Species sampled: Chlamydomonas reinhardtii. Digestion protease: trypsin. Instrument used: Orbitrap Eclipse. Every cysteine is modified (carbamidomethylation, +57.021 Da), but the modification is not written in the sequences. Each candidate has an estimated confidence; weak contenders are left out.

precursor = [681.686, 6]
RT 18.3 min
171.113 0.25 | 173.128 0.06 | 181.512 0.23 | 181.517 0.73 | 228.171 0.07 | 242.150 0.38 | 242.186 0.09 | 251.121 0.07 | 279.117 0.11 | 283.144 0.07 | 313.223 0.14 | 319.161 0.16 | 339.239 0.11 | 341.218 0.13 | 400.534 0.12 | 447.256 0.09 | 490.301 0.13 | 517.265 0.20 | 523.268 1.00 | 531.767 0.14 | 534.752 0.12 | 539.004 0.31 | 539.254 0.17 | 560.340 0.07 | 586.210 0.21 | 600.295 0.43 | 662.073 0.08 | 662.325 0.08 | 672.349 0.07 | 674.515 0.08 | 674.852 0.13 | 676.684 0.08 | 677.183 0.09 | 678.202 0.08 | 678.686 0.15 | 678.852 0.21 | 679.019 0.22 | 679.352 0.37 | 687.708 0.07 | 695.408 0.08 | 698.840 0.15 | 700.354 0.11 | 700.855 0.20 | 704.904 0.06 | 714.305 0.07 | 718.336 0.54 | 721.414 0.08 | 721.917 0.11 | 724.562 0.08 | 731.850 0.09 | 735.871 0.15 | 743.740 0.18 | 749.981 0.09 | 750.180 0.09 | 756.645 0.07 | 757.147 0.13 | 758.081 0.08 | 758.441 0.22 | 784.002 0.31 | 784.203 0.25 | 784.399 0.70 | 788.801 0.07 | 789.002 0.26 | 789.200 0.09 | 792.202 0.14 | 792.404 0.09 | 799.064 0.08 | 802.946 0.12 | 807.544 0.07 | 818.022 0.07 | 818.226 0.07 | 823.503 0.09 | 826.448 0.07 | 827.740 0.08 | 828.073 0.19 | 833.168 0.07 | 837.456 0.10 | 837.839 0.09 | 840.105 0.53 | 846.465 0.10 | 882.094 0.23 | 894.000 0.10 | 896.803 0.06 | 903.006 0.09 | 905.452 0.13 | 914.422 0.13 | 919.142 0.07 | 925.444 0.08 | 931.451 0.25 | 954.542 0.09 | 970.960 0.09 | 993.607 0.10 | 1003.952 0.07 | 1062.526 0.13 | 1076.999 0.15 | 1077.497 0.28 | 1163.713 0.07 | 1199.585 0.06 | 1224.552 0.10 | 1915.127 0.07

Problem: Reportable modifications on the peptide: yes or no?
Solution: Nope.

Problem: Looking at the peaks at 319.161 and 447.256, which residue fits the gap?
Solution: It works out to 128.095, which fits lysine (K) (residue mass 128.095).

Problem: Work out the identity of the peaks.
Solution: y3+ +GDK (319.16) | y4+ +K (447.26) | y5+ +L (560.34) | y7+ +PT (758.44) | y10+ +GSC (1062.53) | y10++ (531.77) | y11+ +H (1199.59) | y11++ (600.30) | y11+++ (400.53) | y13++ +SL (700.35) | y14++ +A (735.87) | y15++ +P (784.40) | y15+++ (523.27) | y19++ (970.96) | y21++ +PD (1077.00) | y21+++ (718.34) | y24+++ +SLK (827.74) | y25+++ +Y (882.09) | b2+ +GL (171.11) | b3+ +A (242.15) | b4+ +V (341.22) | b8+ (807.54) | b10++ +GD (490.30) | b12+ +AL (1163.71) | b14++ +MF (721.41) | b15++ +Y (802.95) | b16++ +S (846.47) | b17++ +L (903.01) | b24+++ (840.11) | b16-H2O++ (837.46) | b17-H2O++ (894.00) | a4+ (313.22) | prec-H2O^6 (678.69) | prec-NH3^6 (678.85) | internal VK (228.17) | internal IK (242.19) | internal MF-CO (251.12) | internal MF (279.12) | internal KPI (339.24) | internal PDGSND (586.21) | prec-NH3^6 M+1 (679.02) | b14++ M+1 (721.92) | y24+++ M+1 (828.07) | y21++ M+1 (1077.50)

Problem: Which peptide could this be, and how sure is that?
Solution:
- GLAVKPIKGDALMFYSLKPDGSNDPASLHGSCPTLKGDK (99%)

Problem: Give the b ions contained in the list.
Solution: b2, b3, b4, b8, b10, b12, b14, b15, b16, b17 and b24.

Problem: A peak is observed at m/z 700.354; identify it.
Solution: The peak at m/z 700.354 is assigned to y13++, which represents the last 13 residues (SLHGSCPTLKGDK), charge 2+.

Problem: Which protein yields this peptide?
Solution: procollagen-proline 4-dioxygenase (CHLRE_03g160200v5, A8J7D3), residues 199 to 237.

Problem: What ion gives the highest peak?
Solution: The ion at m/z 523.268 is y15+++, corresponding to the last 15 residues (PASLHGSCPTLKGDK), charge 3+.